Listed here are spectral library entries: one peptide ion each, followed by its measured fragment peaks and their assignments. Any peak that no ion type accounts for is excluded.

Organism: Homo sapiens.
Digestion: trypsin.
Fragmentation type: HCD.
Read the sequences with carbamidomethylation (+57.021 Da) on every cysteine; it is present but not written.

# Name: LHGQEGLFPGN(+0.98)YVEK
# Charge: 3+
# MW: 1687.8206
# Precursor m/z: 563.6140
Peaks
mz[101.071]=5 [imm. Q]
mz[102.055]=14 [imm. E]
mz[110.072]=28 [imm. H]
mz[120.081]=100 [imm. F]
mz[127.086]=3 [internal PG-CO]
mz[129.102]=20 [y1-H2O]
mz[130.086]=12 [y1-NH3]
mz[136.076]=18 [imm. Y]
mz[147.113]=15 [y1]
mz[155.081]=4 [internal PG]
mz[169.061]=2 [internal EG-H2O]
mz[187.071]=4 [internal EG]
mz[201.123]=9 [internal VE-CO]
mz[229.119]=8 [internal VE]
mz[251.150]=8 [b2]
mz[258.145]=6 [y2-H2O]
mz[270.108]=4 [internal PGN(+0.98)]
mz[276.155]=3 [y2]
mz[300.156]=10 [internal EGL]
mz[323.144]=2 [internal HGQ]
mz[375.225]=6 [y3]
mz[404.197]=32 [y7++]
mz[433.168]=6 [internal PGN(+0.98)Y]
mz[436.229]=3 [b4]
mz[477.731]=3 [y8++]
mz[532.239]=4 [internal PGN(+0.98)YV]
mz[538.289]=8 [y4]
mz[622.294]=18 [b6]
mz[653.319]=7 [y5]
mz[707.385]=7 [a7]
mz[710.337]=15 [y6]
mz[717.368]=3 [b7-H2O]
mz[735.379]=27 [b7]
mz[807.388]=31 [y7]
mz[854.452]=2 [a8]
mz[882.441]=6 [b8]
mz[954.457]=3 [y8]
Estimated confidence: 0.99

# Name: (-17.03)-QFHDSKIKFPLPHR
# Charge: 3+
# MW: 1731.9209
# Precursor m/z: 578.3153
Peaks
mz[101.071]=10 [imm. Q]
mz[110.072]=73 [imm. H]
mz[112.087]=9 [imm. R-NH3]
mz[120.081]=92 [imm. F]
mz[158.091]=7 [y1-NH3]
mz[175.119]=65 [y1]
mz[183.149]=24 [internal PL-CO]
mz[211.144]=14 [internal PL]
mz[217.135]=4 [internal FP-CO]
mz[231.114]=4 [a2]
mz[235.120]=9 [internal PH]
mz[245.128]=4 [internal FP]
mz[253.092]=13 [internal HD]
mz[310.185]=4 [y5++]
mz[368.172]=14 [a3]
mz[392.204]=15 [y3-NH3]
mz[396.165]=23 [b3]
mz[409.230]=58 [y3]
mz[511.193]=27 [b4]
mz[522.314]=5 [y4]
mz[549.276]=9 [b9-NH3++]
mz[598.223]=14 [b5]
mz[619.366]=100 [y5]
mz[726.318]=11 [b6]
mz[766.434]=23 [y6]
mz[821.396]=15 [b7-H2O]
mz[894.521]=10 [y7]
Estimated confidence: 0.99

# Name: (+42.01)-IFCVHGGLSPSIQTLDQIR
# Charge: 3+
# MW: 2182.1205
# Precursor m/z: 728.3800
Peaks
mz[157.096]=11 [internal SP-CO]
mz[167.082]=16 [internal SP-H2O]
mz[173.129]=21 [internal LS-CO]
mz[175.119]=54 [y1]
mz[183.113]=13 [internal LS-H2O]
mz[185.092]=15 [internal SP]
mz[187.145]=13 [internal TL-CO]
mz[197.129]=5 [internal TL-H2O]
mz[201.123]=38 [internal LS]
mz[212.103]=14 [internal QT-H2O]
mz[215.139]=17 [internal TL]
mz[216.097]=15 [internal DQ-CO]
mz[228.135]=13 [internal GGL]
mz[229.118]=13 [internal LD]
mz[230.115]=6 [internal QT]
mz[242.150]=17 [internal IQ]
mz[244.093]=16 [internal DQ]
mz[275.175]=24 [a2]
mz[288.204]=16 [y2]
mz[303.172]=7 [b2]
mz[357.176]=5 [internal LDQ]
mz[416.263]=31 [y3]
mz[498.240]=6 [b9-H2O++]
mz[507.252]=6 [b9++]
mz[531.287]=43 [y4]
mz[644.374]=46 [y5]
mz[699.331]=14 [b5]
mz[745.420]=100 [y6]
mz[756.347]=7 [b6]
mz[813.369]=16 [b7]
mz[855.462]=22 [y7-H2O]
mz[856.455]=49 [y7-NH3]
mz[873.481]=51 [y7]
mz[926.452]=30 [b8]
mz[939.464]=12 [b17-H2O++]
mz[986.543]=16 [y8]
mz[995.480]=48 [b9-H2O]
mz[1013.486]=36 [b9]
mz[1073.579]=16 [y9]
mz[1170.643]=8 [y10]
mz[1179.562]=44 [b11-H2O]
mz[1197.575]=27 [b11]
mz[1310.655]=7 [b12]
Estimated confidence: 0.99